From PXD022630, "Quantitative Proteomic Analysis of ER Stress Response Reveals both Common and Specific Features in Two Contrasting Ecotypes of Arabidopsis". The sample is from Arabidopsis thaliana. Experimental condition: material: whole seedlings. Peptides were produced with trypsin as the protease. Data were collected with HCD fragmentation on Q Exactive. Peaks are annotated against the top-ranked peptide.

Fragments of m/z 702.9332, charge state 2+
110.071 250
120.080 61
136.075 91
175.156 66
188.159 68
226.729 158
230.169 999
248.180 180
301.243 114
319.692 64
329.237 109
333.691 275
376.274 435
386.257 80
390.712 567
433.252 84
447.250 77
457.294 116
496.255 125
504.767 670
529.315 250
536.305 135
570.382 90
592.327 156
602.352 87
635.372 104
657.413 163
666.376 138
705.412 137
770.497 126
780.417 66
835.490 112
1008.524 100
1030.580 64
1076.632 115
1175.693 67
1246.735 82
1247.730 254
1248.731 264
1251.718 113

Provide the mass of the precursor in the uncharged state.
Multiplying (m/z − 1.00728) by 2 gives a neutral mass of 1403.852 Da.

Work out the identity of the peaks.
376.274 (y_1 +K[+229.1629]), 536.305 (y_2 +C[+57.0215]), 635.372 (y_3 +V), 835.490 (y_5 +SI), 1076.632 (y_8 +GAL), 329.237 (b_1 +[+229.1629]-V), 386.257 (b_2 +G), 457.294 (b_3 +A), 570.382 (b_4 +L), 657.413 (b_5 +S), 770.497 (b_6 +I), 301.243 (a_1), 230.169 (tag ion)

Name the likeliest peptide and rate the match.
[+229.1629]-VGALSIVC[+57.0215]K[+229.1629]
How sure: almost certain, 99%
Also possible: none

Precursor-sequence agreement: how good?
The error is -4.1 ppm relative to the theoretical m/z of 702.9361.

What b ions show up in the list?
b1, b2, b3, b4, b5 and b6.